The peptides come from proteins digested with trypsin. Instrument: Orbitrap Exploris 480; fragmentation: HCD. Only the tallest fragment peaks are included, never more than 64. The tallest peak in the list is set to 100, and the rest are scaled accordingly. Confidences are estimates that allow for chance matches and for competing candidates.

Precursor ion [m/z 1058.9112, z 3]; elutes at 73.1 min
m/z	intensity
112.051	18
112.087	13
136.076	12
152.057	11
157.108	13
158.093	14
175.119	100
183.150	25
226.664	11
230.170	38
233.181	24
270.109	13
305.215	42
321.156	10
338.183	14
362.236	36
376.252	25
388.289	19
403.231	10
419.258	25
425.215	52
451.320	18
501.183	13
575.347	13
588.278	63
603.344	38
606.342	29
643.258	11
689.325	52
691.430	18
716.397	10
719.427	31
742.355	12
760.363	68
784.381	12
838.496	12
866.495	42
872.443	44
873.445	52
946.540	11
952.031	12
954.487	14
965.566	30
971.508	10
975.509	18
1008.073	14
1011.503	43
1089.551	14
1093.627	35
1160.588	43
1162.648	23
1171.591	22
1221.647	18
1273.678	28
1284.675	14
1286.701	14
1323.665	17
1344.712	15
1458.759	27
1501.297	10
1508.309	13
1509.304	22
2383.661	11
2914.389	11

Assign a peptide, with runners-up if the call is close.
(tmtpro)-GGPSPGDVEAIK(tmtpro)NAIANASTLAEVER
How sure: secure

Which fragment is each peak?
175.119 = y1+ | 872.443 = b7+ | 1160.588 = y11+ | 305.215 = tag ion | 603.344 = b4+ | 362.236 = b1+ | 1273.678 = y12+ | 1458.759 = y14+ | 419.258 = b2+ | 1171.591 = b10+ | 975.509 = y9+ | 1221.647 = b20-NH3++ | 1344.712 = y13+ | 158.093 = y1-NH3+ | 1089.551 = y10+ | 1284.675 = b11+ | 1286.701 = b21++ | 1008.073 = b15++ | 112.087 = imm(R-NH3) | 270.109 = internal PGD | 157.108 = y1-H2O+ | 575.347 = a4+ | 971.508 = b8+ | 716.397 = y6+ | 403.231 = y3+

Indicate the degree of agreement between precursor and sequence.
The expected m/z is 1058.9132, making the error -1.9 ppm.